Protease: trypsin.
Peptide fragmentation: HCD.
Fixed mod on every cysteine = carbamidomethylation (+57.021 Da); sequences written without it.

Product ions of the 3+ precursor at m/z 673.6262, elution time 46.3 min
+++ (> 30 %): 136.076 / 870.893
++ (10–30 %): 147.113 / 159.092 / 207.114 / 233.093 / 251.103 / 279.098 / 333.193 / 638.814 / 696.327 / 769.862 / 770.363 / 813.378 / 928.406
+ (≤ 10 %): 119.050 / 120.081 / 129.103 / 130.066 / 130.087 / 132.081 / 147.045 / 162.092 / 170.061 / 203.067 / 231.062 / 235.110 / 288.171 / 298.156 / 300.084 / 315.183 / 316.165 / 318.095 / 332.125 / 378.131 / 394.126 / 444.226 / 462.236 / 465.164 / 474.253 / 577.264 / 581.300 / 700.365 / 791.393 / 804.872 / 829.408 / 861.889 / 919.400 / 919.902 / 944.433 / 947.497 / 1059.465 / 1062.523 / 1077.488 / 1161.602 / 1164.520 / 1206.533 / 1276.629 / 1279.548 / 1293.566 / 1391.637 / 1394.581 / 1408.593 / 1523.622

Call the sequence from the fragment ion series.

Precursor record: m/z 673.6262 | charge 3+ | neutral mass 2017.857 Da.

From a start of water plus a proton (19.018), the y ions read from the C-terminal end:
y1 147.113: +128.095 = K
y2 333.193: +186.080 = W
y3 462.236: +129.043 = E
y4 577.264: +115.028 = D
y6 791.393: +214.129 = a gap that could be L/I + T
y7 947.497: +156.104 = R
y8 1062.523: +115.026 = D
y9 1161.602: +99.079 = V
y10 1276.629: +115.027 = D
y11 1391.637: +115.008 = D
Remaining mass between the last y ion and MH+: 627.23 = residues not identified by this step

b series, N-terminal residue first, counted from a proton (1.007):
b2 279.098: +278.091 = a gap that could be D + Y, or F + M, or M + M(+15.99)
b3 394.126: +115.028 = D

From b 394.126, y 1391.637 and the neutral mass: 234.11 = a gap that could be A + Y, or F + S, or H + P

These singly charged ions give only part of the sequence: {278.091}D{234.11}DDVDR{214.129}DEWK.

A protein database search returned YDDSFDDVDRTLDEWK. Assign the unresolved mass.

The gap of 278.091 is YD, calculated 278.090.
The gap of 234.11 is SF, calculated 234.100.
The gap of 214.129 is TL, calculated 214.132.
Peptide mass: 2017.854 Da (calculated).

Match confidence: very high, 99%
Matched peaks: immonium F (120.08) | y(1)-H2O+ (129.10) | y(1)-NH3+ (130.09) | immonium Y (136.08) | y(1)+ (147.11) | immonium W (159.09) | internal DS (203.07) | internal SF-CO (207.11) | internal DD (231.06) | internal SF (235.11) | a(2)+ (251.10) | b(2)+ (279.10) | internal DDS-H2O (300.08) | y(2)-H2O+ (315.18) | y(2)-NH3+ (316.17) | internal DDS (318.10) | y(2)+ (333.19) | internal FDD (378.13) | b(3)+ (394.13) | y(3)-H2O+ (444.23) | y(3)+ (462.24) | internal DDSF (465.16) | y(7)++ (474.25) | y(4)+ (577.26) | y(9)++ (581.30) | y(10)++ (638.81) | y(11)++ (696.33) | y(12)++ (769.86) | y(12)++ isotope (770.36) | y(6)+ (791.39) | y(13)-NH3++ (804.87) | y(13)++ (813.38) | y(14)-H2O++ (861.89) | y(14)++ (870.89) | y(15)-H2O++ (919.40) | y(15)-H2O++ isotope (919.90) | y(15)++ (928.41) | y(7)+ (947.50) | y(8)+ (1062.52) | y(9)+ (1161.60) | y(10)+ (1276.63) | y(11)+ (1391.64)